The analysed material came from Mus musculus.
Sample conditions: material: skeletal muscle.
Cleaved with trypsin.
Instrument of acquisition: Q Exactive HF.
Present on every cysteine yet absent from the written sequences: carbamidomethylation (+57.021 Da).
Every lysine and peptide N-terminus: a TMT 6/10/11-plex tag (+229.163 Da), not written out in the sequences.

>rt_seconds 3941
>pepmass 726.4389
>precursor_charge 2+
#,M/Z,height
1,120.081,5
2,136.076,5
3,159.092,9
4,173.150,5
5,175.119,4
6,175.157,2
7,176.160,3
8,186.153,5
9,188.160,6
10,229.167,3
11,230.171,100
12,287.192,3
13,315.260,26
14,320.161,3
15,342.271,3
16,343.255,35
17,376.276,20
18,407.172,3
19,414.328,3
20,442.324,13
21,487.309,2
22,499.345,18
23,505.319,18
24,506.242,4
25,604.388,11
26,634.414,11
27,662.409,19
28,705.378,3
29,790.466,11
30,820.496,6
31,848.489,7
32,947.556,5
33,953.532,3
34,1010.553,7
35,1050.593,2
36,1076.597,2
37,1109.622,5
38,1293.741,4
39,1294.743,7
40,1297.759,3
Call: IVGYWVEK
Chance of being right: 99%
Mods: only the fixed ones
Formula: C65[13C]8H112N12[15N]2O16
Mass error: +2.9 ppm
Share of listed intensity explained: 86%
Backbone bonds with an ion: 7 of 7
Species: Mus musculus
Observed mass: 1450.863 Da
Explained peaks: y1 = 376.276, y2 = 505.319, y3 = 604.388, y4 = 790.466, y5 = 953.532, y6 = 1010.553, y7 = 1109.622, b1 = 343.255, b2 = 442.324, b3 = 499.345, b4 = 662.409, b5 = 848.489, b6 = 947.556, b7 = 1076.597, y2-H2O = 487.309, a1 = 315.260, a2 = 414.328, a4 = 634.414, a5 = 820.496, internal-VGY = 320.161, internal-GYW = 407.172, internal-VGYW = 506.242, imm. Y = 136.076, imm. W = 159.092, tag ion = 230.171